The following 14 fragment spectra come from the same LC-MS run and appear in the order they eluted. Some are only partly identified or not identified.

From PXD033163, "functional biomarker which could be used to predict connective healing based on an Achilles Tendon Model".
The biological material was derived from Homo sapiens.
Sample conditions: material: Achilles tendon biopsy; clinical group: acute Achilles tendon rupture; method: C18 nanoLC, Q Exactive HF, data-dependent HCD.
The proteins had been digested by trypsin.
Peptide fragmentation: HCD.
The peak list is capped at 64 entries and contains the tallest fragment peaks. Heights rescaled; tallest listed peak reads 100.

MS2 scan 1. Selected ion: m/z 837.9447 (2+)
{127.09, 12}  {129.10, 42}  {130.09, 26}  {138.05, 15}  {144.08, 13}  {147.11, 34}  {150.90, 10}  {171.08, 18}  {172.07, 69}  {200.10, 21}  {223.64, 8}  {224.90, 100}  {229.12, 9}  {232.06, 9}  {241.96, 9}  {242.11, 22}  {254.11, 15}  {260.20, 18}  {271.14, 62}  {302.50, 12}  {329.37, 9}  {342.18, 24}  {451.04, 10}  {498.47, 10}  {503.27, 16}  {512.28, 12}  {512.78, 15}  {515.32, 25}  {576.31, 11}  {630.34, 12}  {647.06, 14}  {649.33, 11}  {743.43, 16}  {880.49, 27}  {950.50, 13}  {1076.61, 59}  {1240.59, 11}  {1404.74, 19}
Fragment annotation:
147.11	y1
260.20	y2
515.32	y5
630.34	y6
743.43	y7
880.49	y8
1076.61	y10
1404.74	y13
172.07	b2
271.14	b3
342.18	b4
129.10	y1-H2O
130.09	y1-NH3
254.11	b3-NH3
144.08	a2
200.10	internal AQ
649.33	internal PVHLDS
Proposed peptides:
- NGVAQEPVHLDSPAIK, 99%
Formula: C73H119N21O24 | Cleavages seen: 10 of 15 | Neutral mass: 1673.875 Da

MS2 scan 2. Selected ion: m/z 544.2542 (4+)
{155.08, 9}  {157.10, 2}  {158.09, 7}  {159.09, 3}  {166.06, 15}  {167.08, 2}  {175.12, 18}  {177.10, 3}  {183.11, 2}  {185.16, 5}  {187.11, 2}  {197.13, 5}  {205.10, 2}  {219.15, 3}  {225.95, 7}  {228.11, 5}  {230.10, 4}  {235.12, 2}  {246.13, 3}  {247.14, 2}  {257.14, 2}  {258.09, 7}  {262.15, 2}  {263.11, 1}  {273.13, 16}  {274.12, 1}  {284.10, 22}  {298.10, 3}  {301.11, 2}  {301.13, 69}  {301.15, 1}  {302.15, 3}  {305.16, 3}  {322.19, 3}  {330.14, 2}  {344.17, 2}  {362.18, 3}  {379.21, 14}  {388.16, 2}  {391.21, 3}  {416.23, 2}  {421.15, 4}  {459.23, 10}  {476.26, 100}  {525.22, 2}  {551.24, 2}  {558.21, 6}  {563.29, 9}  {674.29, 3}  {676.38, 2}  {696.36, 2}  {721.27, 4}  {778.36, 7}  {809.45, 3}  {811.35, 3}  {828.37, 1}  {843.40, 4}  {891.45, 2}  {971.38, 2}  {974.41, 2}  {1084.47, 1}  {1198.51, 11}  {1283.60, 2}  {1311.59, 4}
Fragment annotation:
175.12	y1
322.19	y2
379.21	y3
476.26	y4
563.29	y5
676.38	y6
301.13	b2
558.21	b4
721.27	b5
974.41	b8
158.09	y1-NH3
305.16	y2-NH3
362.18	y3-NH3
459.23	y4-NH3
273.13	a2
155.08	internal PG
157.10	internal GV
177.10	internal GF-CO
205.10	internal GF
230.10	internal PC(cam)-CO
235.12	internal HP
246.13	internal C(cam)I-CO
258.09	internal PC(cam)
274.12	internal C(cam)I
298.10	internal HC(cam)
302.15	internal PGF
388.16	internal C(cam)IN
391.21	internal PGVH
421.15	internal PC(cam)Y
525.22	internal HC(cam)IN
551.24	internal PGVHC(cam)
674.29	internal PC(cam)YPGV
Proposed peptides:
- YHPC(cam)YPGVHC(cam)INLSPGFR, 90%
Formula: C98H140N28O25S2 | Cleavages seen: 10 of 17 | Neutral mass: 2172.988 Da

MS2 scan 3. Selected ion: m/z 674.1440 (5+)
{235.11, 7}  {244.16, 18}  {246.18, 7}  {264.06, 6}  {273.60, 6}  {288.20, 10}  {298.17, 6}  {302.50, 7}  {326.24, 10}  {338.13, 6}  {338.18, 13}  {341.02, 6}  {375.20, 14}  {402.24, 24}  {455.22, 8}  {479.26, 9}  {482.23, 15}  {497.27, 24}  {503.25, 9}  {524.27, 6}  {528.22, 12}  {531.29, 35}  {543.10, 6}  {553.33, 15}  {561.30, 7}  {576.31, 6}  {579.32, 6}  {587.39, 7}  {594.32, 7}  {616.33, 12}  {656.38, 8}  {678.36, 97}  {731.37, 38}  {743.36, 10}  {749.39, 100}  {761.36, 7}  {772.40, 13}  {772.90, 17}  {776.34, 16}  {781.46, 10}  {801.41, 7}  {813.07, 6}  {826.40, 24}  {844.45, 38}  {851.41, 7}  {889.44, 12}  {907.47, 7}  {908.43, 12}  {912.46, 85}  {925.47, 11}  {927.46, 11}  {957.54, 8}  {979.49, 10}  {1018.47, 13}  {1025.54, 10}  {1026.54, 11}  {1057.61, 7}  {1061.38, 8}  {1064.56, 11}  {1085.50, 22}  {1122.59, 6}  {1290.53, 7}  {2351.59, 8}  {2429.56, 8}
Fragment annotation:
288.20	y2
402.24	y3
531.29	y4
678.36	y5
749.39	y6
375.20	y6²⁺
912.46	y7
1025.54	y8
1122.59	y9
576.31	b5
907.47	b8
1026.54	y8 iso1
Proposed peptides:
- KTAFQISMAKPRPNSAEESNGPIYAFENLR, 90%
Formula: C148H232N42O46S | Cleavages seen: 10 of 29 | Neutral mass: 3365.684 Da

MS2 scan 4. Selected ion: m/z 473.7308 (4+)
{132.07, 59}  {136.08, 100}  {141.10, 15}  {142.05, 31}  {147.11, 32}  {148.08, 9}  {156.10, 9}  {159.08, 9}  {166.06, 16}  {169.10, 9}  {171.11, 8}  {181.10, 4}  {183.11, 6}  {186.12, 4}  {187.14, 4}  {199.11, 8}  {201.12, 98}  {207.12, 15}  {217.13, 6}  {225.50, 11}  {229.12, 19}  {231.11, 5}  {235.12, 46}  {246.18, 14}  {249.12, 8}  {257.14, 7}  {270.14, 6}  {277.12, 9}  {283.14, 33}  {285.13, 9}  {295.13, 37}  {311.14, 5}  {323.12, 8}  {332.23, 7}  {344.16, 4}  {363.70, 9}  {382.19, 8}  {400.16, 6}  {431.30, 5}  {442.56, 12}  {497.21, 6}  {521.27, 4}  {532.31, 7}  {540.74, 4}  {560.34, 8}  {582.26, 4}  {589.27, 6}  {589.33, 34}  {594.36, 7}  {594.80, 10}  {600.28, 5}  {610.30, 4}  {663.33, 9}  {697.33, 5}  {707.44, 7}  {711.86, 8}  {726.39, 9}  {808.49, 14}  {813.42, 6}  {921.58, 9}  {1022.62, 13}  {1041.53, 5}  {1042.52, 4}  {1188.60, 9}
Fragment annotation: no ion series assigned
Proposed peptides: no confident match
Neutral mass: 1890.894 Da

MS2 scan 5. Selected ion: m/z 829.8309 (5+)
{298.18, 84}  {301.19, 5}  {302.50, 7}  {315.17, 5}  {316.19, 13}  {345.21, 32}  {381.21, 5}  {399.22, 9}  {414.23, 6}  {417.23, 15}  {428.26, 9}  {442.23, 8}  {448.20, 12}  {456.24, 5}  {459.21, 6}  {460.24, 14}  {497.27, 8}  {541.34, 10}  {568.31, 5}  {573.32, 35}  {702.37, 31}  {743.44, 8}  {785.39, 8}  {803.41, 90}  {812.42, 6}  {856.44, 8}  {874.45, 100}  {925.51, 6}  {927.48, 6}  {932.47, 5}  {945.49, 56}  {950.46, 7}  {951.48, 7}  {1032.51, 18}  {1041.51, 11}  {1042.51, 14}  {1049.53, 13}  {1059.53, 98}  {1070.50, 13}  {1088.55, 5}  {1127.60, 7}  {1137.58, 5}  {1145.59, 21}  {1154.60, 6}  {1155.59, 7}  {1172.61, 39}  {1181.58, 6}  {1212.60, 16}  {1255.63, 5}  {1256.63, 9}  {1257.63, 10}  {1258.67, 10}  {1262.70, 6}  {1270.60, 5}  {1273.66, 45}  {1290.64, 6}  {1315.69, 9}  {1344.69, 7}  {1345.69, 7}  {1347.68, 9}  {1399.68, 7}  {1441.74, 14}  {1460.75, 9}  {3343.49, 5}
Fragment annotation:
345.21	y3
460.24	y4
573.32	y5
702.37	y6
803.41	y7
874.45	y8
945.49	y9
1059.53	y10
1172.61	y11
1273.66	y12
1344.69	y13
1441.74	y14
316.19	b3
417.23	b4
743.44	b7
1127.60	b11
1347.68	b13
1460.75	b14
442.23	y4-H2O
785.39	y7-H2O
856.44	y8-H2O
927.48	y9-H2O
1041.51	y10-H2O
1042.51	y10-NH3
1154.60	y11-H2O
1155.59	y11-NH3
1255.63	y12-H2O
1256.63	y12-NH3
1212.60	y23-H2O²⁺
298.18	b3-H2O
399.22	b4-H2O
456.24	b5-H2O
315.17	internal GVSA
428.26	internal TGLR
459.21	internal TELD
497.27	internal PATIN
568.31	internal PATINA
1257.63	y12-NH3 iso1
1345.69	y13 iso1
Proposed peptides:
- TTLTGLRPGTEYGIGVSAVKEDKESNPATINAATELDTPK, 90%
Formula: C178H294N48O65 | Cleavages seen: 18 of 39 | Neutral mass: 4144.118 Da

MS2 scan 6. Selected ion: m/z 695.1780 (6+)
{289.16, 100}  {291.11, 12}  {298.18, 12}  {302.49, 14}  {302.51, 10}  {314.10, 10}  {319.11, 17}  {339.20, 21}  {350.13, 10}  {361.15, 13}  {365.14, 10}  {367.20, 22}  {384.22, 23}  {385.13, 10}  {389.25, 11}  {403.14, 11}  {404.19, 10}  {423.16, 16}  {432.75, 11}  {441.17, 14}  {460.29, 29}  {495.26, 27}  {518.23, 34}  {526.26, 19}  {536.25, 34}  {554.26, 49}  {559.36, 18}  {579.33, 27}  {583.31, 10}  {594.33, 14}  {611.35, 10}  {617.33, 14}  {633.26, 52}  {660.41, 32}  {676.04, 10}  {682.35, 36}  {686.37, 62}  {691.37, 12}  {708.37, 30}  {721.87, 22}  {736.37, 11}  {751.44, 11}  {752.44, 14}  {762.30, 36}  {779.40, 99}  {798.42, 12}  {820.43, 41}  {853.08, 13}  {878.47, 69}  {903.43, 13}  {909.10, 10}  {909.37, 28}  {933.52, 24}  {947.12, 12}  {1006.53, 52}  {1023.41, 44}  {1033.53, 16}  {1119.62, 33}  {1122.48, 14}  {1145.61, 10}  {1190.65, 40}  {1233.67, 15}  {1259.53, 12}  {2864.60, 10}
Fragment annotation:
289.16	y2
404.19	y3
518.23	y4
633.26	y5
762.30	y6
909.37	y7
1023.41	y8
1122.48	y9
1259.53	y10
441.17	b4
554.26	b5
682.35	b6
779.40	b7
583.31	b11²⁺
721.87	b13²⁺
423.16	b4-H2O
536.25	b5-H2O
526.26	a5
298.18	internal PIS
365.14	internal SYN
384.22	internal INVG
Proposed peptides:
- HDTSLKPISVSYNPATAKEIINVGHSFHVNFEDNDNR, 90%
Formula: C182H277N53O60 | Cleavages seen: 15 of 36 | Neutral mass: 4165.024 Da

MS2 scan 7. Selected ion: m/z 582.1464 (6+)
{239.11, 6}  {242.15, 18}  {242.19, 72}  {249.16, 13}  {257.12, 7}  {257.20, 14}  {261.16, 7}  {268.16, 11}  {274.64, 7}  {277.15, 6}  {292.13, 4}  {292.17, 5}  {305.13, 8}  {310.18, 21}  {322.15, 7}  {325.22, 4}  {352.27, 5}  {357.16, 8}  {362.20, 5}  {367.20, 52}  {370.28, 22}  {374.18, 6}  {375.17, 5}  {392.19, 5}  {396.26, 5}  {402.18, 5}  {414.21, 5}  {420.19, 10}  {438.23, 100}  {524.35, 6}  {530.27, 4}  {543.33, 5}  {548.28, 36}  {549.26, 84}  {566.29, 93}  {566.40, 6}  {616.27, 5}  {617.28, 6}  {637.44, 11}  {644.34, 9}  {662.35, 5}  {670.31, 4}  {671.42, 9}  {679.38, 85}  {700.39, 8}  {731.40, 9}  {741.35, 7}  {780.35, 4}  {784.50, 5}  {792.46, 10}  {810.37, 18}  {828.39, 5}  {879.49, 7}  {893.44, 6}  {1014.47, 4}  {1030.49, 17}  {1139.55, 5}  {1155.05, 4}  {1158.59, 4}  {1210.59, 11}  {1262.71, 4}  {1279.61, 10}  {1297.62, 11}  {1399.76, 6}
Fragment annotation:
310.18	y2
367.20	y3
438.23	y4
566.29	y5
679.38	y6
792.46	y7
879.49	y8
242.19	b2
370.28	b3
566.40	b5
637.44	b6
784.50	b7
1262.71	b11
1399.76	b12
700.39	b12²⁺
292.17	y2-H2O
549.26	y5-NH3
662.35	y6-NH3
352.27	b3-H2O
242.15	internal LQ
249.16	internal YI-CO
257.12	internal QAG
257.20	internal KK
268.16	internal PVA
277.15	internal YI
292.13	internal AGY
325.22	internal KPV
357.16	internal PVC(cam)
396.26	internal KPVA
414.21	internal YIH
420.19	internal QAGY
670.31	internal PDRETA
Proposed peptides:
- LKKPVAFSDYIHPVC(cam)LPDRETAASLLQAGYK, 90%
Formula: C159H251N41O45S | Cleavages seen: 14 of 30 | Neutral mass: 3486.835 Da

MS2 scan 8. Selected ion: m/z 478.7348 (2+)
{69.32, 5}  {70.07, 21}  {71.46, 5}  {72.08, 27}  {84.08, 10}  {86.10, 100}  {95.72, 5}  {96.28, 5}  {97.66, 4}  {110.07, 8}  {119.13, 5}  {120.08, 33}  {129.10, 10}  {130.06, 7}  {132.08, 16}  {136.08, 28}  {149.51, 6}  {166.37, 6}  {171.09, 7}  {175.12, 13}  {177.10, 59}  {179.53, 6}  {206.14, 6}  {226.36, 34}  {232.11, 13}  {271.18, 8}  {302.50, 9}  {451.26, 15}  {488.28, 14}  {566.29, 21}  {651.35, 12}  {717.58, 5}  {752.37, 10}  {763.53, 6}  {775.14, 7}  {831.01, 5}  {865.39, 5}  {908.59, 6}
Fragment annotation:
175.12	y1
451.26	y3
566.29	y4
752.37	y5
271.18	y2-NH3
177.10	a2
86.10	imm L/I
120.08	imm F
136.08	imm Y
Proposed peptides:
- GFWDYIR, 75%
- other, 25%
Neutral mass: 955.455 Da

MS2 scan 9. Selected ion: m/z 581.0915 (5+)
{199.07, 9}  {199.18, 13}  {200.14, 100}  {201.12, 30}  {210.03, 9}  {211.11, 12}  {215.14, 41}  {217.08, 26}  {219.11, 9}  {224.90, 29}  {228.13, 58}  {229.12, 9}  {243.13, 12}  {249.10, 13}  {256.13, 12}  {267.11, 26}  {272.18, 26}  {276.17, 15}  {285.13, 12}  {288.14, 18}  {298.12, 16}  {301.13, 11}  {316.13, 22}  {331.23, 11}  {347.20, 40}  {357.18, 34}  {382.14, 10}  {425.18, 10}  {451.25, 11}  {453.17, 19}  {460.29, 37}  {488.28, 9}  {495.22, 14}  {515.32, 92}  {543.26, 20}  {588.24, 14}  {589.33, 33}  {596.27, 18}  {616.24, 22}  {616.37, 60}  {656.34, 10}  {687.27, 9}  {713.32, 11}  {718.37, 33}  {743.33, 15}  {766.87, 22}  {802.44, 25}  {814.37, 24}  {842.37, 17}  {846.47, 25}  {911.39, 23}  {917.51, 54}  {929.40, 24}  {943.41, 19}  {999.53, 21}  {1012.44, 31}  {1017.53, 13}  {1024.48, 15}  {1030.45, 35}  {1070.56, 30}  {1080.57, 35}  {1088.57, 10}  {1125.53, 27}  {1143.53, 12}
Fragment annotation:
276.17	y2
347.20	y3
460.29	y4
589.33	y5
718.37	y6
846.47	y7
917.51	y8
1080.57	y9
766.87	y13²⁺
215.14	b2
1143.53	b10
1125.53	b10-H2O
382.14	internal DEH
453.17	internal ADEH
495.22	internal DLEH
Proposed peptides:
- ITDLEHFAESLIADEHYAKEEIATR, 90%
Formula: C128H197N33O44 | Cleavages seen: 11 of 24 | Neutral mass: 2900.421 Da
Another precursor seems to contribute: NLEWIAGGTWTPSALK/3 at m/z 581.97, with b2 228.13, y3 331.23, b3 357.18, y5 515.32, b4 543.26, y6 616.37, b5 656.34, y7 802.44, y10 1017.53, y11 1088.57

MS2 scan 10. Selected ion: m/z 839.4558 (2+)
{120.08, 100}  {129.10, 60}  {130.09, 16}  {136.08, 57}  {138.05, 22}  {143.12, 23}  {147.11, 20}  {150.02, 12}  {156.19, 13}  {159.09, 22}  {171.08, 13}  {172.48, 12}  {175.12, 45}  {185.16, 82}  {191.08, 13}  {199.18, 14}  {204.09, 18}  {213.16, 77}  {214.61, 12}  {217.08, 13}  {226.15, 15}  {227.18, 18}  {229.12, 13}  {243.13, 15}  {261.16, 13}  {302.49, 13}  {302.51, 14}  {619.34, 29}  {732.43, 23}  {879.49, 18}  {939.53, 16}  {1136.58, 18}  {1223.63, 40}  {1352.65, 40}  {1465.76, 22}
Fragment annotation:
175.12	y1
619.34	y5
732.43	y6
879.49	y7
1136.58	y9
1223.63	y10
1352.65	y11
1465.76	y12
213.16	b2
185.16	a2
199.18	internal LL-CO
217.08	internal ES
227.18	internal LL
243.13	internal LE
261.16	internal FL
120.08	imm F
Proposed peptides:
- VLLESEQFLTELTR, 99%
Formula: C75H124N18O25 | Cleavages seen: 8 of 13 | Neutral mass: 1676.897 Da

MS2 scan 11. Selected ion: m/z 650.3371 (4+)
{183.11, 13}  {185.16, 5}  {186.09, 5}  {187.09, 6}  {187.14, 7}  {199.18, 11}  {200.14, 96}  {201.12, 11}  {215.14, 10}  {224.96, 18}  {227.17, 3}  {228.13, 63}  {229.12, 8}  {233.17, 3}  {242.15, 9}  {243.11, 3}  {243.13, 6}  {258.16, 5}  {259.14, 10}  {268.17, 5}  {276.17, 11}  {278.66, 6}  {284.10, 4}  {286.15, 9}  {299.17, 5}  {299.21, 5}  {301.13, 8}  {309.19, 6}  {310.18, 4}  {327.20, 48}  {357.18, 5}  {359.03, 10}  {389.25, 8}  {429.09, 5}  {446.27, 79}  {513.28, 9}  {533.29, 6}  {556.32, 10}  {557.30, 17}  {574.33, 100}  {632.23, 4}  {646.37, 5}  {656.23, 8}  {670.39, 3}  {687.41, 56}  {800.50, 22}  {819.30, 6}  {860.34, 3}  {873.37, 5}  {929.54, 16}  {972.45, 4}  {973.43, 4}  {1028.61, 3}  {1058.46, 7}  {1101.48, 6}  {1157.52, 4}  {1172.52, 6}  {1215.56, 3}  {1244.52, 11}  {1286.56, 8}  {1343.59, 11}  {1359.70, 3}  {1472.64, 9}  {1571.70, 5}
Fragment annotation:
276.17	y2
389.25	y3
446.27	y4
574.33	y5
687.41	y6
800.50	y7
929.54	y8
1028.61	y9
1359.70	y12
228.13	b2
327.20	b3
513.28	b4
259.14	y2-NH3
556.32	y5-H2O
557.30	y5-NH3
278.66	y5-H2O²⁺
670.39	y6-NH3
309.19	b3-H2O
310.18	b3-NH3
200.14	a2
299.21	a3
186.09	internal NA
187.14	internal LT-CO
199.18	internal II-CO
201.12	internal EV-CO
215.14	internal LT
227.17	internal II
229.12	internal EV
242.15	internal IQ
243.11	internal NAG
243.13	internal EI
258.16	internal VW-CO
286.15	internal VW
299.17	internal IQG
301.13	internal WN
Proposed peptides:
- NLVWNAGALHYSDEVEIIQGLTR, 99%
Formula: C116H180N32O36 | Cleavages seen: 12 of 22 | Neutral mass: 2597.319 Da

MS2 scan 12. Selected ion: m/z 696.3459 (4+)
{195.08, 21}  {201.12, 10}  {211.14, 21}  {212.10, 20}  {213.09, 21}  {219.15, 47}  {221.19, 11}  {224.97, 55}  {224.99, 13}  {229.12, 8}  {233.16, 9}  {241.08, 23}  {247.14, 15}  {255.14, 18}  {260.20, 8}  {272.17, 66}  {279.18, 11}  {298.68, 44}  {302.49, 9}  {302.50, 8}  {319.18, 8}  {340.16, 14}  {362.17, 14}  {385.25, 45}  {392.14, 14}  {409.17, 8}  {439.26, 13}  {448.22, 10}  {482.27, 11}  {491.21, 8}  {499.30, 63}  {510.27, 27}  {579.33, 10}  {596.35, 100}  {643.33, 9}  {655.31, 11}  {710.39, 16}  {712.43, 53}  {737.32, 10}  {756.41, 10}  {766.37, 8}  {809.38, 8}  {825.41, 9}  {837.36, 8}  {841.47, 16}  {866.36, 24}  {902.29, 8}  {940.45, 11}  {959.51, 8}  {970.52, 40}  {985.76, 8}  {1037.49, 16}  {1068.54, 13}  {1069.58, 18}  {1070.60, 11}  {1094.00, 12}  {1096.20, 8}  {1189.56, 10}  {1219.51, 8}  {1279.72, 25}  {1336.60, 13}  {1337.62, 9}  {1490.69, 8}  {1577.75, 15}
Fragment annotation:
272.17	y2
1189.56	y11
1336.60	y12
1094.00	y20²⁺
499.30	b4
596.35	b5
940.45	b8
255.14	y2-NH3
Proposed peptides:
- (ac)-MLVLPSPC(cam)PQPLAFSSVETMEGPPR, 90%
Formula: C123H196N30O37S3 | Cleavages seen: 6 of 24 | Neutral mass: 2781.354 Da

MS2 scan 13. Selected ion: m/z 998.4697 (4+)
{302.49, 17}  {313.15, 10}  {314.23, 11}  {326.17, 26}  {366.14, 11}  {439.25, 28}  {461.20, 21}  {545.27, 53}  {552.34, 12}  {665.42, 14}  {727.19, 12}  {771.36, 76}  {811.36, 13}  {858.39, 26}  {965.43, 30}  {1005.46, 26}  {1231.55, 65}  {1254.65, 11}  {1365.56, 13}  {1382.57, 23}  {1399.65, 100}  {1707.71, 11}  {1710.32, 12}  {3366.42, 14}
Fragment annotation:
545.27	y5
771.36	y7
858.39	y8
1005.46	y9
1231.55	y11
1399.65	y13
965.43	b8
1382.57	b13
326.17	internal PVE
439.25	internal PVEL
461.20	internal PEFS
552.34	internal PVELI
665.42	internal PVELIL
Proposed peptides:
- LHDNQNGWSGDSAPVELILSDETLPAPEFSPEPESGR, 90%
Formula: C173H260N46O63 | Cleavages seen: 8 of 36 | Neutral mass: 3989.850 Da

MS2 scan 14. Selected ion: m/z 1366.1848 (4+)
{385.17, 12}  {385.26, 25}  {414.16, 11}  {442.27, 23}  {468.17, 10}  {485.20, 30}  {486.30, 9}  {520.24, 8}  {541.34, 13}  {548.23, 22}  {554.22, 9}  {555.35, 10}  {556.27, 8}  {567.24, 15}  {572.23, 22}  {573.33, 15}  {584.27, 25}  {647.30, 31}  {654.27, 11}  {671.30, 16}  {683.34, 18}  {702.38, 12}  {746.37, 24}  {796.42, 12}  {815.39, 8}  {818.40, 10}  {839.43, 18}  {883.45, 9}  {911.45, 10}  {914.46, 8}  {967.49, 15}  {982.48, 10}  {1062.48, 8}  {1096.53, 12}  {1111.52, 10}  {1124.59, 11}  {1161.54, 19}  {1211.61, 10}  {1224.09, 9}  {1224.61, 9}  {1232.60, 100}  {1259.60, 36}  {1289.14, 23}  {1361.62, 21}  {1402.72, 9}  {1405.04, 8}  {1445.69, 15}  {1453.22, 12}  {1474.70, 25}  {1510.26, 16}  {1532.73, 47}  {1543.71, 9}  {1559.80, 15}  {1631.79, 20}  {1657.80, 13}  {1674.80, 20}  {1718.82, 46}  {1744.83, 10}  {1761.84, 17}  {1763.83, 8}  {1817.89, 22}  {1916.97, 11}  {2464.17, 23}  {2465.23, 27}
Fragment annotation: no ion series assigned
Proposed peptides: unassigned
Neutral mass: 5460.710 Da